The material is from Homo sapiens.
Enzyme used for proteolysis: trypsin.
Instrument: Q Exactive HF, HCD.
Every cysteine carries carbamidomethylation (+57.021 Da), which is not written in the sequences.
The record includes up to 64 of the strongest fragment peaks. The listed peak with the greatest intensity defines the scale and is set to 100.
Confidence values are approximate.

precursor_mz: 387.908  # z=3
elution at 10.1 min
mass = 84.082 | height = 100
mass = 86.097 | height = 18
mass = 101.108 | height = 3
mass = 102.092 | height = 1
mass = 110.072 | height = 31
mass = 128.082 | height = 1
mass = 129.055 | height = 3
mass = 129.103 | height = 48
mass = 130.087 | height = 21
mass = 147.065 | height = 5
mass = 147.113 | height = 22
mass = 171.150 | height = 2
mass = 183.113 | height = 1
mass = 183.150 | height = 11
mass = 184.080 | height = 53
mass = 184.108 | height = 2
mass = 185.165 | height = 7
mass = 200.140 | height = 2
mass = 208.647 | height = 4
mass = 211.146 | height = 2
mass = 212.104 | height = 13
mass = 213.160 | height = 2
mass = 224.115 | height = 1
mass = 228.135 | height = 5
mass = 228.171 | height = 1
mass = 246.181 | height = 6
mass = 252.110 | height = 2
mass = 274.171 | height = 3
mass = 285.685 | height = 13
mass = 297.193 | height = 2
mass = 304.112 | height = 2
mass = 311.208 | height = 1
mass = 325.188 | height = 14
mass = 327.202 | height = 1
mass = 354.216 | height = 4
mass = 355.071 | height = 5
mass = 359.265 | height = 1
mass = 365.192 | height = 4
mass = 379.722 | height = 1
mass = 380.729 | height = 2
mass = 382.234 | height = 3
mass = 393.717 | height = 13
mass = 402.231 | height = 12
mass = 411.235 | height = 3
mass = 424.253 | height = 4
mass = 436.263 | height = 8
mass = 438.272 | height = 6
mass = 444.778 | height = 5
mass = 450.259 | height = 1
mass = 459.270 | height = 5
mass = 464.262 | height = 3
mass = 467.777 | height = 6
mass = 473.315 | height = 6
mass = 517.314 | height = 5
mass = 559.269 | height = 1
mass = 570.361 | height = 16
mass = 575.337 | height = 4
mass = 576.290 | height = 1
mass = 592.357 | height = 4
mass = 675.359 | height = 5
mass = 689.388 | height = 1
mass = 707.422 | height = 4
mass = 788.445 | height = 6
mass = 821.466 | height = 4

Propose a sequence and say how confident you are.
#1 KVLNHPNIVK (confident)

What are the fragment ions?
- imm. K-NH3, 84.082
- imm. L/I, 86.097
- a1, 101.108
- imm. H, 110.072
- y1-H2O, 129.103
- y1-NH3, 130.087
- y1, 147.113
- b2-NH3, 211.146
- b2, 228.171
- y2, 246.181
- y5++, 285.685
- internal PNI, 325.188
- internal VLN, 327.202
- y6++, 354.216
- y3, 359.265
- internal LNH, 365.192
- p-NH3+++, 382.234
- b7-NH3++, 393.717
- b7++, 402.231
- y7++, 411.235
- internal PNIV, 424.253
- b4-NH3, 438.272
- b8-NH3++, 450.259
- y8-NH3++, 459.270
- internal VLNH, 464.262
- y8++, 467.777
- y4, 473.315
- y9++, 517.314
- y5, 570.361
- b5-NH3, 575.337
- b5, 592.357
- y6, 707.422
- y7, 821.466

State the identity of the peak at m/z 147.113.
The peak at m/z 147.113 is y1: the last residue (K), charge 1+.

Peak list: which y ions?
y1, y2, y3, y4, y5, y6, y7, y8 and y9.

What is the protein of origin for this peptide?
Serine/threonine-protein kinase MARK2 (MARK2, Q7KZI7), residues 105 to 114.

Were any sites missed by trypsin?
1: after K1.